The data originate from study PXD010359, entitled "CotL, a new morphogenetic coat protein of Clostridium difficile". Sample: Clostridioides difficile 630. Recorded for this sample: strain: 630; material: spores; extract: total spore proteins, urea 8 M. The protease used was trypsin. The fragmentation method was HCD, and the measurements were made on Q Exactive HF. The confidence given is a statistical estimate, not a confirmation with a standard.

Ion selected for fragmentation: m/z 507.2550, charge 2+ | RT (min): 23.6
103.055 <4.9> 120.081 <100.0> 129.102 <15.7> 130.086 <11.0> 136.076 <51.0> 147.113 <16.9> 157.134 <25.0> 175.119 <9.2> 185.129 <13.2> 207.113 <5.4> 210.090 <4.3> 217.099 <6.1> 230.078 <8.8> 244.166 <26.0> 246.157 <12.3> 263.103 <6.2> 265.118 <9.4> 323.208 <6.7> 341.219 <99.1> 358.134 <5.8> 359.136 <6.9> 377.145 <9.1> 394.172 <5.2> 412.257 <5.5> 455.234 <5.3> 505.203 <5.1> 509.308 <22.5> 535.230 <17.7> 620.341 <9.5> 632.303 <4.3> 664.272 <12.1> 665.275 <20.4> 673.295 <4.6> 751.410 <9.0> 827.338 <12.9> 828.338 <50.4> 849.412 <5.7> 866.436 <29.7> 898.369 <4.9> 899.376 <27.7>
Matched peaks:
147.113 → y(1) +K
244.166 → y(2) +P
341.219 → y(3) +P
412.257 → y(4) +A
509.308 → y(5) +P
751.410 → y(7) +NQ
866.436 → y(8) +N[Deamidated]
263.103 → b(2) +FN[Deamidated]
377.145 → b(3) +N
505.203 → b(4) +Q
673.295 → b(6) +PA
129.102 → y(1)-H2O
130.086 → y(1)-NH3
323.208 → y(3)-H2O
620.341 → y(6)-NH3
849.412 → y(8)-NH3
359.136 → b(3)-H2O
230.078 → int. N[Deamidated]N
358.134 → int. N[Deamidated]NQ
120.081 → Imm-F
Call: FN[Deamidated]NQPAPPK
P(correct): 99%
Mods: deamidation on N2
Precursor mass error: -2.3 ppm
Matched intensity: 57%
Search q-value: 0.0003
Order not shown by the fragments: none